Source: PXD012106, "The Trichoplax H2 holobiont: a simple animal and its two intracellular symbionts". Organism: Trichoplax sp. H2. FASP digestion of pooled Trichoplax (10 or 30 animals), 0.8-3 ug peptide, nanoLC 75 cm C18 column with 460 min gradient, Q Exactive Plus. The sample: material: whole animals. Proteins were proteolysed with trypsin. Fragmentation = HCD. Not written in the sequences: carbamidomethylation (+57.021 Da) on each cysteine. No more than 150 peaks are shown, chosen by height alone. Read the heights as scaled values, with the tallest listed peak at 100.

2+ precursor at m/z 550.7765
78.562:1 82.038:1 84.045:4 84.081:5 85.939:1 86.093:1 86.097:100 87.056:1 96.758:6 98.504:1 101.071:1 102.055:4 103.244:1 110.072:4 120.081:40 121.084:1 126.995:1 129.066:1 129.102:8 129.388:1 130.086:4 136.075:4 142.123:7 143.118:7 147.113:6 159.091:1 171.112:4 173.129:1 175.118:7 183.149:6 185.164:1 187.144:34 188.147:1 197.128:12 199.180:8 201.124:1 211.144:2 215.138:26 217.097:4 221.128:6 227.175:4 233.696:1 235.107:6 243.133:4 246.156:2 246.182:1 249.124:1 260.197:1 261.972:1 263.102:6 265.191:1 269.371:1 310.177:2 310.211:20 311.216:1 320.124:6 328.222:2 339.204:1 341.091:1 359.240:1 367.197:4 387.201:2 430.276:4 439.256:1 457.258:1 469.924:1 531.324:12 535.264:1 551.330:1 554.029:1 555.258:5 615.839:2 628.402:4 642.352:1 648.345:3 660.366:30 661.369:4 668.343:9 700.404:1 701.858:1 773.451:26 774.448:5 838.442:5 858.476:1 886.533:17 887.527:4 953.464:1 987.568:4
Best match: FDGILGMGYK
Confidence: 99%
Alternatives: none close
Calculated mass: 1099.5372 Da
Explained intensity: 39%
Bonds covered: 8 of 9
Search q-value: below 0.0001
Protein match: Peptidase A1 domain-containing protein (TRIADDRAFT_36922, B3RK44)
Protein positions: 171-180
Order taken from the database: G6-M7
Annotation:
84.081,imm K-NH3
86.097,imm L/I
120.081,imm F
121.084,imm F iso1
129.102,y1-H2O
130.086,y1-NH3
136.075,imm Y
147.113,y1
235.107,a2
263.102,b2
310.177,y2
320.124,b3
367.197,y3
555.258,y5
668.343,y6
838.442,y8
953.464,y9
Further peaks fit a co-eluting peptide: ITILETALAR, 2+, precursor 550.84. Ions: y1 175.118, b2 215.138, y2 246.156, b3 328.222, y3 359.240, y4 430.276, y5 531.324, y6 660.366, y7 773.451, y8 886.533